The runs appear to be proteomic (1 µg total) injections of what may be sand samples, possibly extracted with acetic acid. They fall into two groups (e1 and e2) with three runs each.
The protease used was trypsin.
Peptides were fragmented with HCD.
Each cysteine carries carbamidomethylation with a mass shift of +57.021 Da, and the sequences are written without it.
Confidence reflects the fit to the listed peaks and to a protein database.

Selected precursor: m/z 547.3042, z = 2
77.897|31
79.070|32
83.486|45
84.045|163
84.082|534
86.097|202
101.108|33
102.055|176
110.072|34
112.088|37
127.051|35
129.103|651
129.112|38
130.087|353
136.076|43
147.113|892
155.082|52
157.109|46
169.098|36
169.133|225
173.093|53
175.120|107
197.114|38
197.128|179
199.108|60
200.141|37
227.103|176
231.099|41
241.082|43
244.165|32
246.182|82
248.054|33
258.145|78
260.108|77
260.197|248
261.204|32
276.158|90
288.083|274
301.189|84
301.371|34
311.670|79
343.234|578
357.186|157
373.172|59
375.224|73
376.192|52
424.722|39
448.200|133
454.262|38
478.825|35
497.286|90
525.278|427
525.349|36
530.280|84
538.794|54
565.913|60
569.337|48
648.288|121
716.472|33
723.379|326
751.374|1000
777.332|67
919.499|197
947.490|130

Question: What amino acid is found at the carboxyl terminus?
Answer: Lysine [K].

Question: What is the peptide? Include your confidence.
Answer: RAEPAPEPVK (confidence 0.99)

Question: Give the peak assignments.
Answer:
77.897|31 none
79.070|32 none
83.486|45 none
84.045|163 immonium E-H2O
84.082|534 immonium K-NH3
86.097|202 none
101.108|33 immonium K
102.055|176 immonium E
110.072|34 none
112.088|37 immonium R-NH3
127.051|35 none
129.103|651 y1-H2O+
129.112|38 a1+
130.087|353 y1-NH3+
136.076|43 none
147.113|892 y1+
155.082|52 none
157.109|46 none
169.098|36 internal-PA
169.133|225 internal-PV-CO
173.093|53 none
175.120|107 none
197.114|38 none
197.128|179 internal-PV
199.108|60 internal-EP-CO
200.141|37 none
227.103|176 internal-EP
231.099|41 none
241.082|43 none
244.165|32 none
246.182|82 y2+
248.054|33 none
258.145|78 none
260.108|77 none
260.197|248 none
261.204|32 none
276.158|90 y5-H2O++
288.083|274 none
301.189|84 none
301.371|34 none
311.670|79 b6++
343.234|578 y3+
357.186|157 b3+
373.172|59 none
375.224|73 none
376.192|52 b7++
424.722|39 b8++
448.200|133 none
454.262|38 y4-H2O+
478.825|35 none
497.286|90 a5+
525.278|427 b5+
525.349|36 none
530.280|84 none
538.794|54 precursor-NH3++
565.913|60 none
569.337|48 y5+
648.288|121 none
716.472|33 none
723.379|326 a7+
751.374|1000 b7+
777.332|67 none
919.499|197 y9-H2O+
947.490|130 b9+

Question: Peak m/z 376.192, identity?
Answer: Ion b7++ is the peak at m/z 376.192: the first 7 residues (RAEPAPE), charge 2+.

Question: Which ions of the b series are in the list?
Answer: b3, b5, b6, b7, b8 and b9.

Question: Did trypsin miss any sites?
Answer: 1, namely after R1.